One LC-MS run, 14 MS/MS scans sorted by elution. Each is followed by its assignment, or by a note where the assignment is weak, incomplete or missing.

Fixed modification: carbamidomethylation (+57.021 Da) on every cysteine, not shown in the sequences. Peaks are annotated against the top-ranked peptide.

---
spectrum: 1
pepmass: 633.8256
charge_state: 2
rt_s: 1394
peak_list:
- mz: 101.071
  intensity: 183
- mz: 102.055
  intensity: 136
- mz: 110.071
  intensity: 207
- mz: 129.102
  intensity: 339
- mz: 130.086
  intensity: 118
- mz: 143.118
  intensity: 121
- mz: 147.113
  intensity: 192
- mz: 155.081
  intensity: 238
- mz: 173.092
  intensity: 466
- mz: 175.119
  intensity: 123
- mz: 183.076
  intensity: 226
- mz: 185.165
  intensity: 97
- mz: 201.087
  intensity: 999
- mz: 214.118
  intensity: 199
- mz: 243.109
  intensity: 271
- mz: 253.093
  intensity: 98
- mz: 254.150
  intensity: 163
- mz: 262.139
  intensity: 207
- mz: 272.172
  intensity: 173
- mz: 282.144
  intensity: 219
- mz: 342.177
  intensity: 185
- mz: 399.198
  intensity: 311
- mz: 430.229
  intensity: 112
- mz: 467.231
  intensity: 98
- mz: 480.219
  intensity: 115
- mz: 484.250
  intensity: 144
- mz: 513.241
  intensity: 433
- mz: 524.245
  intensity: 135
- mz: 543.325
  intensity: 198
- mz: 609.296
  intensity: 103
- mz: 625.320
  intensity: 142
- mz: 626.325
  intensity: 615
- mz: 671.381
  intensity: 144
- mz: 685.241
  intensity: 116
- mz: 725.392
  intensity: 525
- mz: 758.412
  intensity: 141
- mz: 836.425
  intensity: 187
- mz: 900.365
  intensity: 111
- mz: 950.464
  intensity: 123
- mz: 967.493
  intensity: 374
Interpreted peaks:
147.113,y(1)
262.139,y(2)
399.198,y(3)
513.241,y(4)
626.325,y(5)
725.392,y(6)
967.493,y(8)
484.250,y(8)++
201.087,b(2)
129.102,y(1)-H2O
130.086,y(1)-NH3
609.296,y(5)-NH3
836.425,y(7)-NH3
950.464,y(8)-NH3
183.076,b(2)-H2O
282.144,b(3)-H2O
524.245,b(5)-H2O
102.055,a(1)
173.092,a(2)
214.118,int(VN)
243.109,int(NQ)
253.093,int(HD)
342.177,int(VNQ)
480.219,int(LNHD)
101.071,immonium Q
110.071,immonium H
Possible peptides:
- EAVNQVLNHDK - 0.99
Likely also present: KSPGDADGGDPGSSQGTLPR (3+), giving y(1) 175.119, y(2) 272.172, y(5) 543.325, y(6) 671.381, y(7) 758.412, b(10) 900.365

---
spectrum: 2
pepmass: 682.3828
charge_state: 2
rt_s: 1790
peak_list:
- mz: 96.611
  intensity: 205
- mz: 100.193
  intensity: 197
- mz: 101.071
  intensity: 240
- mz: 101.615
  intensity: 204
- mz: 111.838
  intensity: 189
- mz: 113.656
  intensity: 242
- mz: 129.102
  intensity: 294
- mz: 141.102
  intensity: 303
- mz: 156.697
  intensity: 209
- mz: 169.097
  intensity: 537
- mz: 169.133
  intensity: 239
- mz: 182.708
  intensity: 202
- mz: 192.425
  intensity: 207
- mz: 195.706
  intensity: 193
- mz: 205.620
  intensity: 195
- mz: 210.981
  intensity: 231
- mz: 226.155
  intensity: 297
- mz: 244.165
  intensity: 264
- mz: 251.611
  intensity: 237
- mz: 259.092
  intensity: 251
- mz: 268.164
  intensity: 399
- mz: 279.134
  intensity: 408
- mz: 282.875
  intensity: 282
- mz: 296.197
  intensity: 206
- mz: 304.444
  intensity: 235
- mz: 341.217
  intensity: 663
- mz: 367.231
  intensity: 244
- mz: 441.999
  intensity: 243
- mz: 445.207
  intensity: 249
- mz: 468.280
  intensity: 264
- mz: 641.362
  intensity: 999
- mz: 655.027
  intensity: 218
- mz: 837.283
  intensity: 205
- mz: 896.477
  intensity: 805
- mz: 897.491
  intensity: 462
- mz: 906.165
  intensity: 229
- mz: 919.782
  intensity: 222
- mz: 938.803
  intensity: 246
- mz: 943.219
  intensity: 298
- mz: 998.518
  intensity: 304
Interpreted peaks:
896.477,y(7)
468.280,b(4)
Possible peptides:
- KEPLETLKSYR - 0.60

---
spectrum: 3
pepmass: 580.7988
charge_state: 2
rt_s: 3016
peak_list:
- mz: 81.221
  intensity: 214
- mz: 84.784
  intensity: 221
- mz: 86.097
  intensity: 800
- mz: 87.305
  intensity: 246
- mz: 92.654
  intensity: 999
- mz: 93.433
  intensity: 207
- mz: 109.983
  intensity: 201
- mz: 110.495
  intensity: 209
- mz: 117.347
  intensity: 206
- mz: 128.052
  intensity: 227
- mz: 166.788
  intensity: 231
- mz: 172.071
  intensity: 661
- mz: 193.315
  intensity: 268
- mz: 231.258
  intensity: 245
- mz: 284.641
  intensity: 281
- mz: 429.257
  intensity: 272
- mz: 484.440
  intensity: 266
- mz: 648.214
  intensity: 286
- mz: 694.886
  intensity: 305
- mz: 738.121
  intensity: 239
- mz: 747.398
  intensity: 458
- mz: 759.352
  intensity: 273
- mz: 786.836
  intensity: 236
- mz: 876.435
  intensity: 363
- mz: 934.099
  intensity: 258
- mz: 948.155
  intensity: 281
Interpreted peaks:
747.398,y(6)
876.435,y(7)
172.071,b(2)
86.097,immonium L/I
Possible peptides:
- GNLETELTQR - 0.90

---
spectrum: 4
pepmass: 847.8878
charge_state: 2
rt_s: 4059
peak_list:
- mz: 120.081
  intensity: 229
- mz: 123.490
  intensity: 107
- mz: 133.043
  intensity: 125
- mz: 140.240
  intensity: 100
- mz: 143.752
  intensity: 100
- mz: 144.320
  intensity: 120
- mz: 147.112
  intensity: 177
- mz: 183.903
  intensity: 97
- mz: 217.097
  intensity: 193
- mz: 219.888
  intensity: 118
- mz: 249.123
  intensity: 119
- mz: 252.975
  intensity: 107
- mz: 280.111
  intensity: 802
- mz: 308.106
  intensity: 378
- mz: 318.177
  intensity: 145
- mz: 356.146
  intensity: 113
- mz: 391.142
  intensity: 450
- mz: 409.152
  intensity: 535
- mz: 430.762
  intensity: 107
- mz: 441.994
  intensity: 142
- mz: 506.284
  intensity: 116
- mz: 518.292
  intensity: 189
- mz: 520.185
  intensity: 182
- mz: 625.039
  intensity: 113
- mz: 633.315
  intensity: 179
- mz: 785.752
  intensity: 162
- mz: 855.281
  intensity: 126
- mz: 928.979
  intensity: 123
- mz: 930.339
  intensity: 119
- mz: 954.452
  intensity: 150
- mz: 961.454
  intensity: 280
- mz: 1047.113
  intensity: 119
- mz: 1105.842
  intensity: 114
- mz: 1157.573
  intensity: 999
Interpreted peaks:
147.112,y(1)
318.177,y(3)
518.292,y(5)
633.315,y(6)
961.454,y(9)
1157.573,y(11)
308.106,b(2)
409.152,b(3)
391.142,b(3)-H2O
520.185,b(4)-H2O
133.043,a(1)
280.111,a(2)
249.123,int(FT)
120.081,immonium F
Possible peptides:
- CFTEPVDNVDSLNGK - 0.99

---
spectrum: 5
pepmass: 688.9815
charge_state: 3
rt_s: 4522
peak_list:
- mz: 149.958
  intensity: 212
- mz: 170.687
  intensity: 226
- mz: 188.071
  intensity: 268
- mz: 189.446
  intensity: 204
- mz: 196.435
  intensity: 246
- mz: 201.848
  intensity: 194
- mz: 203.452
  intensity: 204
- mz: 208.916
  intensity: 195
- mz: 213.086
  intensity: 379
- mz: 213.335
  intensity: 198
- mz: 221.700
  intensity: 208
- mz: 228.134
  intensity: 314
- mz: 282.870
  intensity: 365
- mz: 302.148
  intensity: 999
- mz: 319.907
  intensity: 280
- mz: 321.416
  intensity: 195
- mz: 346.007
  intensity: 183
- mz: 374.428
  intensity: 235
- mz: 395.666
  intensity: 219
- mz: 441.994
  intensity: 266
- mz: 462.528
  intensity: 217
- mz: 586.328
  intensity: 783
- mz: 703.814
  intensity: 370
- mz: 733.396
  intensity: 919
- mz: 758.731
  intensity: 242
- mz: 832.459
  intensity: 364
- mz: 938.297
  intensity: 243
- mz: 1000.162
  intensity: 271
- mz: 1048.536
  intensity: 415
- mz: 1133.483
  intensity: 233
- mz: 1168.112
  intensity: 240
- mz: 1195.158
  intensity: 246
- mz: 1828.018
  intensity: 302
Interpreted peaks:
302.148,y(2)
228.134,b(2)
703.814,b(13)++
Possible peptides:
- LNPHREEEGSAGELEDPW - 0.60

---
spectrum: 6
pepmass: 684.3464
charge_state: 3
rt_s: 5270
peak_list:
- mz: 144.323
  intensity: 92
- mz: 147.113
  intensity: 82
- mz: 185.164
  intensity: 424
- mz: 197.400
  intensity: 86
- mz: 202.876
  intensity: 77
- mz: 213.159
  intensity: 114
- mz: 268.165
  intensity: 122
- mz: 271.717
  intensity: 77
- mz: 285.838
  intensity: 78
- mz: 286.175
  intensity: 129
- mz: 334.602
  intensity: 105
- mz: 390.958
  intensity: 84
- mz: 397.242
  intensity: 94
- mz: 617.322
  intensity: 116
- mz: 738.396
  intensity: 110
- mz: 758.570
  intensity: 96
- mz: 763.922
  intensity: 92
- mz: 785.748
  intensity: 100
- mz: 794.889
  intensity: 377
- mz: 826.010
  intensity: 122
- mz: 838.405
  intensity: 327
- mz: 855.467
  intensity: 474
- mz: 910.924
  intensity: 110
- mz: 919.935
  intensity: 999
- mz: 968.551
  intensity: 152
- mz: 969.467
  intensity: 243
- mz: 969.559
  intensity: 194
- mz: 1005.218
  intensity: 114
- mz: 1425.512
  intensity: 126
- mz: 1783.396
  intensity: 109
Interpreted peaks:
617.322,y(11)++
794.889,y(14)++
838.405,y(15)++
919.935,y(16)++
969.467,y(17)++
213.159,b(2)
910.924,y(16)-H2O++
185.164,a(2)
Possible peptides:
- IVYSPEEARDISSQMIGR - 0.90

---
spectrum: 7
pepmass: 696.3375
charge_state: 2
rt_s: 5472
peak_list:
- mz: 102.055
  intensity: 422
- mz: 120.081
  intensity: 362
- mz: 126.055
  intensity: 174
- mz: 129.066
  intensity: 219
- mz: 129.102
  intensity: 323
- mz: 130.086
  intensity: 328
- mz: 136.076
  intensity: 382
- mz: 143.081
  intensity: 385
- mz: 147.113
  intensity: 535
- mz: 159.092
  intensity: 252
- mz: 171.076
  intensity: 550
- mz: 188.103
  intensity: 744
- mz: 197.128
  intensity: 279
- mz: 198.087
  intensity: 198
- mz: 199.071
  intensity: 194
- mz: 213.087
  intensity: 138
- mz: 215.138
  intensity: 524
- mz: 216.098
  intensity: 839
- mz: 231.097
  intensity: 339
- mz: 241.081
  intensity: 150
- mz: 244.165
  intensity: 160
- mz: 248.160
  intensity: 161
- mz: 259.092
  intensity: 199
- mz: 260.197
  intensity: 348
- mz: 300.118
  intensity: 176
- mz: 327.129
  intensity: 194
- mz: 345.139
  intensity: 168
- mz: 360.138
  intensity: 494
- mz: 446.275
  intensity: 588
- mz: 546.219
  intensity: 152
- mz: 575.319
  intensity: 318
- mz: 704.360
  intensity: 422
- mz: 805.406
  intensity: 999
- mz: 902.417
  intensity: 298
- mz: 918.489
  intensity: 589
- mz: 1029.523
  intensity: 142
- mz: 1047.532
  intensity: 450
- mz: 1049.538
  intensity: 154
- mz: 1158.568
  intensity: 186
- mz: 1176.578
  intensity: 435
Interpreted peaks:
147.113,y(1)
260.197,y(2)
446.275,y(3)
575.319,y(4)
704.360,y(5)
805.406,y(6)
918.489,y(7)
1047.532,y(8)
1176.578,y(9)
216.098,b(2)
345.139,b(3)
129.102,y(1)-H2O
130.086,y(1)-NH3
1029.523,y(8)-H2O
1158.568,y(9)-H2O
198.087,b(2)-H2O
199.071,b(2)-NH3
327.129,b(3)-H2O
188.103,a(2)
197.128,int(LT-H2O)
213.087,int(TE-H2O)
215.138,int(LT)
231.097,int(TE)
241.081,int(EE-H2O)
259.092,int(EE)
360.138,int(TEE)
546.219,int(TEEW)
102.055,immonium E
159.092,immonium W
Possible peptides:
- NTEELTEEWLK - 0.99

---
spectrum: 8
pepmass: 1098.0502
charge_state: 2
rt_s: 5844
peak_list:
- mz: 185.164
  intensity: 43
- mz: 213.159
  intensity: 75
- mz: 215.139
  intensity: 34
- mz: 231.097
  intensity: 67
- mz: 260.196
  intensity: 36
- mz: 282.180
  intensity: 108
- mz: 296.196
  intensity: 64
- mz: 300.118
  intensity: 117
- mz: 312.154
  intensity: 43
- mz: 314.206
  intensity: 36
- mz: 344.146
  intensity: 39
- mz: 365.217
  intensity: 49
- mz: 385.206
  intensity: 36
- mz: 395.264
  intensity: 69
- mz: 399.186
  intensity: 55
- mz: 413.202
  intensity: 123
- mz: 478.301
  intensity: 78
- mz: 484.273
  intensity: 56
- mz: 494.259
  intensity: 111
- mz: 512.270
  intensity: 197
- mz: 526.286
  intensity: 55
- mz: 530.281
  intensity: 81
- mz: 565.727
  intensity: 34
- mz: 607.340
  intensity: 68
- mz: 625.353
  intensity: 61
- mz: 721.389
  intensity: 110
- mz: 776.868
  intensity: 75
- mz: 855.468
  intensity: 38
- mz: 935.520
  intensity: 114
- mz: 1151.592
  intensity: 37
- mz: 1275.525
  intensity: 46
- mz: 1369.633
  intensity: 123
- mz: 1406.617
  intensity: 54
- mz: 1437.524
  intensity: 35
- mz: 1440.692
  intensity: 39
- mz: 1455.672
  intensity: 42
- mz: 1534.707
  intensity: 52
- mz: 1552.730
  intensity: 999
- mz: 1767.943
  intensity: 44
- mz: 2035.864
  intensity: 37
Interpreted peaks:
260.196,y(2)
721.389,y(6)
935.520,y(8)
1151.592,y(10)
1455.672,y(13)
1552.730,y(14)
776.868,y(14)++
213.159,b(2)
314.206,b(3)
530.281,b(5)
1534.707,y(14)-H2O
296.196,b(3)-H2O
512.270,b(5)-H2O
625.353,b(6)-H2O
185.164,a(2)
215.139,int(LT)
231.097,int(TE)
Possible peptides:
- VLTESIPCGSTDTICSTIIK - 0.90

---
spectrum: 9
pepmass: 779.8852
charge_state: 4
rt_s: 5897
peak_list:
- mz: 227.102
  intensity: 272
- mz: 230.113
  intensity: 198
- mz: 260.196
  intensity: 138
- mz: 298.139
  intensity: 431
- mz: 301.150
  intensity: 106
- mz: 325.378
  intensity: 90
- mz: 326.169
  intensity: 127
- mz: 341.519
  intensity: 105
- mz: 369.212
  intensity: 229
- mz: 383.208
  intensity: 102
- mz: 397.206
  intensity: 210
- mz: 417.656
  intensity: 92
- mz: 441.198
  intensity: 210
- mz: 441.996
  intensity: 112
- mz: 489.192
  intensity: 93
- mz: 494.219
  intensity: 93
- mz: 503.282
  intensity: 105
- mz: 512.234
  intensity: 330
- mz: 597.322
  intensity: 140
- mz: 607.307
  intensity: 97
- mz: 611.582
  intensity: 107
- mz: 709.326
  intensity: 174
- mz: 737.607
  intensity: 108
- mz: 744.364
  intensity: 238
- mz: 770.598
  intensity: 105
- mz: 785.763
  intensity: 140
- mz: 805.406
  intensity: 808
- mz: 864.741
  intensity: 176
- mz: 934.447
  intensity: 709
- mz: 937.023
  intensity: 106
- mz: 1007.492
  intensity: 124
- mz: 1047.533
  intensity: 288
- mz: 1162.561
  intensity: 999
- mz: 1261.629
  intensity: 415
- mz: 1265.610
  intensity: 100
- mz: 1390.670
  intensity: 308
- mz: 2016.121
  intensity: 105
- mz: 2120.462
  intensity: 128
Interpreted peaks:
260.196,y(2)
326.169,y(5)++
805.406,y(7)
934.447,y(8)
1047.533,y(9)
1162.561,y(10)
1261.629,y(11)
1390.670,y(12)
744.364,y(13)++
227.102,int(PE)
369.212,int(ASLP)
397.206,int(IEGP)
441.198,int(PEVD)
Possible peptides:
- GDVDASLPKIEGDM[Oxidation]KGPEVDIEGPEFDIK - 0.90

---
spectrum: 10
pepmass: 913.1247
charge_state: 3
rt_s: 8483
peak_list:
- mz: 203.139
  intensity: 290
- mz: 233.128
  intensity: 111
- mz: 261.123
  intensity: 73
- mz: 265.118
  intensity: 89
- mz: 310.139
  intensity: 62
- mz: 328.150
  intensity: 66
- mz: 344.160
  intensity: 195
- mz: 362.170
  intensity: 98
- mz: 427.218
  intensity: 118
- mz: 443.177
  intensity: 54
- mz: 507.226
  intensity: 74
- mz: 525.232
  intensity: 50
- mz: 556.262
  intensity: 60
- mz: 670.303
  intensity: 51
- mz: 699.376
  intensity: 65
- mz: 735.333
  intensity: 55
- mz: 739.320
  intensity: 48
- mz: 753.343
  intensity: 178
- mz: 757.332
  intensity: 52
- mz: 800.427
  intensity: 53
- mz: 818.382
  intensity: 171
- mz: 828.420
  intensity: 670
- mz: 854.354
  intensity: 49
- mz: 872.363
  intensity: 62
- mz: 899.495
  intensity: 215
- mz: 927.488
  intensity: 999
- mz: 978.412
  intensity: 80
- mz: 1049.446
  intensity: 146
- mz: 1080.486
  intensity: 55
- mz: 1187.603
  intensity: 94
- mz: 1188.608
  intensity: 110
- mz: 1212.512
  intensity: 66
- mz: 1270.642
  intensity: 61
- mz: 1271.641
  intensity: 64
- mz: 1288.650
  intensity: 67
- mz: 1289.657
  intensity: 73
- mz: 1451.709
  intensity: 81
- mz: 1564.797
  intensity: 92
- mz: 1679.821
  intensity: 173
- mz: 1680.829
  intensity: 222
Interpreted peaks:
203.139,y(2)
699.376,b(6)
828.420,b(7)
927.488,b(8)
1187.603,b(10)
1288.650,b(11)
1451.709,b(12)
1564.797,b(13)
1679.821,b(14)
1270.642,b(11)-H2O
800.427,a(7)
899.495,a(8)
233.128,int(PY-CO)
261.123,int(PY)
265.118,int(YT)
310.139,int(PTE-H2O)
328.150,int(PTE)
344.160,int(PYT-H2O)
362.170,int(PYT)
427.218,int(LDPT)
443.177,int(DPTE)
525.232,int(PYTY)
556.262,int(PTEVE)
670.303,int(PTEVEN)
753.343,int(PYTYLD)
1188.608,b(10) M+1
1271.641,b(11)-H2O M+1
1289.657,b(11) M+1
1680.829,b(14) M+1
Possible peptides:
- VRNESLEVPYTYLDPTEVENSVAI - 0.90

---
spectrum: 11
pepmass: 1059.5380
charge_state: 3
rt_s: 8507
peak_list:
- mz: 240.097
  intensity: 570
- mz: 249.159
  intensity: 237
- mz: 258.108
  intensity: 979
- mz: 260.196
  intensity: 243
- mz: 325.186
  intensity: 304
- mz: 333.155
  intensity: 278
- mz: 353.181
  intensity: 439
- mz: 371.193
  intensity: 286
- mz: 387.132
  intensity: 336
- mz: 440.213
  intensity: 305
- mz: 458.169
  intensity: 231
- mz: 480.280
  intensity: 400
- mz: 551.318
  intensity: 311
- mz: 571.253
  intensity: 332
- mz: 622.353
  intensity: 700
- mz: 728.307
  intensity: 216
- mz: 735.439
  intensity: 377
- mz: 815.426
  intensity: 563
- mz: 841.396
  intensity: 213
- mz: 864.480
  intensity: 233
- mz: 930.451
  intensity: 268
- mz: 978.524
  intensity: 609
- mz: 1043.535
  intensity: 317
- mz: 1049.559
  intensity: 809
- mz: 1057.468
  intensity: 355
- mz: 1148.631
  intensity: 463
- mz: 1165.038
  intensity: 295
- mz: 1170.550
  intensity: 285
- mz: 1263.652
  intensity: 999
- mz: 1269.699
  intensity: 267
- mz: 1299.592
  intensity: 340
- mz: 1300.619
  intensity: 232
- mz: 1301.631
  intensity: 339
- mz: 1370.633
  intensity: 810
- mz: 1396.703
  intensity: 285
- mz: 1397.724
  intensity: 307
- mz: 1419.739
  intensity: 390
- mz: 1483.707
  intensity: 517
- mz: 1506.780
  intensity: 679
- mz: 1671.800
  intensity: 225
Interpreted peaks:
260.196,y(2)
480.280,y(4)
551.318,y(5)
622.353,y(6)
735.439,y(7)
864.480,y(8)
978.524,y(9)
1049.559,y(10)
1148.631,y(11)
1263.652,y(12)
1419.739,y(14)
1506.780,y(15)
258.108,b(2)
371.193,b(3)
240.097,b(2)-H2O
353.181,b(3)-H2O
440.213,b(4)-H2O
Possible peptides:
- EQLSQGEALTKDELQSGVDVANEIAAGYLK - 0.99

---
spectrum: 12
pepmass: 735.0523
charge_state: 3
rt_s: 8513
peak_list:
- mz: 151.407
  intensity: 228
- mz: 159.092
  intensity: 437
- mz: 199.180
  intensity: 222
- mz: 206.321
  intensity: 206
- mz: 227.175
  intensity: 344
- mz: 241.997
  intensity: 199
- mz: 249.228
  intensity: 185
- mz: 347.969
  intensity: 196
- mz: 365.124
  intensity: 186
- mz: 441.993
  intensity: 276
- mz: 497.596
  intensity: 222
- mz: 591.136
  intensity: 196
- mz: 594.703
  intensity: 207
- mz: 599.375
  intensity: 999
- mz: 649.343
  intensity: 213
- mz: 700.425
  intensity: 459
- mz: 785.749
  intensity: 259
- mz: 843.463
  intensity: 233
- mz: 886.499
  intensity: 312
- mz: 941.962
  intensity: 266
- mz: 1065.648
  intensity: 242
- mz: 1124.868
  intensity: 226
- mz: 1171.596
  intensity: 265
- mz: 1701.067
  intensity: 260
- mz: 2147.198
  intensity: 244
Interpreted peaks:
599.375,y(5)
700.425,y(6)
886.499,y(7)
227.175,b(2)
199.180,a(2)
159.092,immonium W
Possible peptides:
- LLFVHSAEGSEFWTPLLEK - 0.60

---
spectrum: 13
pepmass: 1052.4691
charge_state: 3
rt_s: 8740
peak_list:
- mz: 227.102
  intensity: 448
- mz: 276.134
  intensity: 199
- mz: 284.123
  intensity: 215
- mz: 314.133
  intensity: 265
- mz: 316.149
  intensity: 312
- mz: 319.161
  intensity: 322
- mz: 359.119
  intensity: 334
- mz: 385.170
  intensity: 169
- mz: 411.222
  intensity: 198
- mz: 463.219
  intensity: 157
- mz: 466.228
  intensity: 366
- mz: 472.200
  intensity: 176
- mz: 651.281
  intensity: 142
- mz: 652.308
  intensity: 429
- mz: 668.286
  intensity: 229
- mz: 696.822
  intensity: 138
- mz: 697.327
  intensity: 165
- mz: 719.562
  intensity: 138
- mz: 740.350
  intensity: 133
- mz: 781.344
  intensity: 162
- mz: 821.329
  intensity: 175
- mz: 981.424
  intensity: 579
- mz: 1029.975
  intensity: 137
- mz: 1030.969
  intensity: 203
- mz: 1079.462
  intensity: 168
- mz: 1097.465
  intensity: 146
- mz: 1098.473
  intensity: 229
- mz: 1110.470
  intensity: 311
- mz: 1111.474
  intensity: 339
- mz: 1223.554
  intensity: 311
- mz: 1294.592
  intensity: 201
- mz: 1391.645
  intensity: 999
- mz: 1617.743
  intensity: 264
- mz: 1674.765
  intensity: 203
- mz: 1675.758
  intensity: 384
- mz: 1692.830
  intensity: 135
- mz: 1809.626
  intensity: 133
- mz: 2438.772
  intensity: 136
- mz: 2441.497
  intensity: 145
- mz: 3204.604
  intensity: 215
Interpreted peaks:
319.161,y(3)
466.228,y(4)
652.308,y(5)
781.344,y(6)
981.424,y(8)
1110.470,y(9)
1223.554,y(10)
1294.592,y(11)
1391.645,y(12)
1617.743,y(14)
1674.765,y(15)
1029.975,y(19)++
316.149,b(3)
463.219,b(4)
821.329,b(7)
1079.462,b(9)-H2O
227.102,int(PE)
276.134,int(FQ)
284.123,int(GPE)
314.133,int(PDT)
359.119,int(QDD)
385.170,int(PDTA)
411.222,int(EPAL)
472.200,int(QDDL)
1111.474,y(9) M+1
1675.758,y(15) M+1
Possible peptides:
- SDLFQDDLYPDTAGPEPALEAEEWFDGK - 0.99

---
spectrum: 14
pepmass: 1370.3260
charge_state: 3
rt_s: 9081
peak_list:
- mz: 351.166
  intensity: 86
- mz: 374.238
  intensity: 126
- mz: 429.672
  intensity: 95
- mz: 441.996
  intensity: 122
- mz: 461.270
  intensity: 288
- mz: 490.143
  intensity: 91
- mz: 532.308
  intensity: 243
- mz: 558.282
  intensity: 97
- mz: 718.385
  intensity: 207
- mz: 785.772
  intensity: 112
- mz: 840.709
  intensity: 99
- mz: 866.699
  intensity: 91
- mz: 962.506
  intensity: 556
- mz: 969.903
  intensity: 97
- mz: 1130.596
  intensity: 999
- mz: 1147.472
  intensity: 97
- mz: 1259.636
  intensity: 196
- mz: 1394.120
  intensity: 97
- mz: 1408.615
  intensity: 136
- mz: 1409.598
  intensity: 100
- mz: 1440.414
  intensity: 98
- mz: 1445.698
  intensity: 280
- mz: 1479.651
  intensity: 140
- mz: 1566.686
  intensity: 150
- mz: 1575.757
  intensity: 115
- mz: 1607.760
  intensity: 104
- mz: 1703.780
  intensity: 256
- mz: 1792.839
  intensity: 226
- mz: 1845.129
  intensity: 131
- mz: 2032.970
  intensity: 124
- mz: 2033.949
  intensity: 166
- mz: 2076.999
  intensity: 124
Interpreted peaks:
374.238,y(4)
461.270,y(5)
532.308,y(6)
718.385,y(7)
962.506,y(9)
1130.596,y(11)
1259.636,y(12)
1445.698,y(14)
1703.780,y(16)
1408.615,b(13)
1479.651,b(14)
1566.686,b(15)
1792.839,b(17)
2076.999,b(21)
Possible peptides:
- GQTGEEMDAARYVASLLGGAVTEVEEGEEPAPFWASLGGK - 0.90

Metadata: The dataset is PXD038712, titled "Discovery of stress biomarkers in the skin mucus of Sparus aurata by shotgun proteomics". The sample was obtained from Sparus aurata. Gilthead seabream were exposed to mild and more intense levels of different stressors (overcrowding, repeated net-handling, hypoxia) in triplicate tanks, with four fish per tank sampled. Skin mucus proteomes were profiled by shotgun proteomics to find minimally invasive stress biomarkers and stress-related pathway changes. Recorded for this sample: material: skin mucus; treatment: hypoxia. For digestion, trypsin was used. Measurements were performed with Q Exactive as the instrument.